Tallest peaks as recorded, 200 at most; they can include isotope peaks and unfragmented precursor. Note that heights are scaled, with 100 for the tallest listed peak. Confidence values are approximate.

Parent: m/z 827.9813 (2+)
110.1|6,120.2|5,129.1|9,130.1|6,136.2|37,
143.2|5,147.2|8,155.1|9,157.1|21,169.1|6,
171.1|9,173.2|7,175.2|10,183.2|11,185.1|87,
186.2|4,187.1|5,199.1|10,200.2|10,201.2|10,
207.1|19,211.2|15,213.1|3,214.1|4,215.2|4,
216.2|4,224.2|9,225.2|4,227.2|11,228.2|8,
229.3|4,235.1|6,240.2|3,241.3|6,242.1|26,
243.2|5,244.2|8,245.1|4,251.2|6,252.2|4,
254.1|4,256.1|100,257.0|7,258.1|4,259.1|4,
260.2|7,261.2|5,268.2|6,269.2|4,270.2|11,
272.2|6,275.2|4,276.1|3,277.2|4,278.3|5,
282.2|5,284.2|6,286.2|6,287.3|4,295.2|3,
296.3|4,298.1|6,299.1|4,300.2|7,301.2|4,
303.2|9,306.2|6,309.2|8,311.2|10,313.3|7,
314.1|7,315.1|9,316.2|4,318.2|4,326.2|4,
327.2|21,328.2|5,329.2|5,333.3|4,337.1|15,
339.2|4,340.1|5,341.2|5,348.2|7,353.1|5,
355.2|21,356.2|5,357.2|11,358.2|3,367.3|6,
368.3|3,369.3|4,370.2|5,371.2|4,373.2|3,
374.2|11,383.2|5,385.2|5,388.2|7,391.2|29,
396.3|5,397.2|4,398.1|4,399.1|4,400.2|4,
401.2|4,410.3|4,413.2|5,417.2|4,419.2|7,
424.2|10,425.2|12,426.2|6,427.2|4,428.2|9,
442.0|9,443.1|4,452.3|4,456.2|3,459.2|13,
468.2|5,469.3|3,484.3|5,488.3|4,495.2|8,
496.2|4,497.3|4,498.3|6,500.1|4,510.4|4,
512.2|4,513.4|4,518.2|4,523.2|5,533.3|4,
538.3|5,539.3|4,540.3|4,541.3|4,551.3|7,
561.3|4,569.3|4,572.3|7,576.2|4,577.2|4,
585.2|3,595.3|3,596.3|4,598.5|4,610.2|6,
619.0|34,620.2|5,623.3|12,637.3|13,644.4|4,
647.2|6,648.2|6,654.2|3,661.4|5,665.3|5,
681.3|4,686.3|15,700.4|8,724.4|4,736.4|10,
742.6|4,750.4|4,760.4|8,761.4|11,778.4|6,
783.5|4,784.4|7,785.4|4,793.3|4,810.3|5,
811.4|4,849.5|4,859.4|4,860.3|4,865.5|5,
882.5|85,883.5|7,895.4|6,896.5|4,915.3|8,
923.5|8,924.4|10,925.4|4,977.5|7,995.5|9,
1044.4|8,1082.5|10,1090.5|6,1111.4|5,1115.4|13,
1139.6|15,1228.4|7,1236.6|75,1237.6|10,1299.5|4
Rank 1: LAAYPGSLPVNLAQLK
How sure: 0.99
Theoretical neutral mass: 1653.9454 Da
Mass error: +1.6 ppm
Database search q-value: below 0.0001
Peaks accounted for: 129.1 = y(1)-H2O, 136.2 = imm. Y, 157.1 = a(2), 185.1 = b(2), 242.1 = y(2)-H2O, 256.1 = b(3), 260.2 = y(2), 370.2 = y(3)-H2O, 388.2 = y(3), 391.2 = a(4), 419.2 = b(4), 459.2 = y(4), 488.3 = a(5), 572.3 = y(5), 619.0 = y(12)^2, 686.3 = y(6), 736.4 = y(14)^2, 865.5 = y(8)-NH3, 882.5 = y(8), 883.5 = y(8) iso1, 995.5 = y(9), 1082.5 = y(10), 1139.6 = y(11), 1236.6 = y(12), 1237.6 = y(12) iso1

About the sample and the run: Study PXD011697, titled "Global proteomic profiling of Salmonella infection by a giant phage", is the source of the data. organism=Salmonella phage SPN3US. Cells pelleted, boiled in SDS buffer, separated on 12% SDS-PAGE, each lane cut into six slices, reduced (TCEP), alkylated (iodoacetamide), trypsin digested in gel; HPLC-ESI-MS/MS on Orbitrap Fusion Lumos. Experimental condition: material: cells; medium: M9CA medium with glucose. Enzyme: trypsin. For these measurements the instrument was Orbitrap Fusion Lumos. Low-resolution MS/MS; allow 0.5 m/z on fragment masses.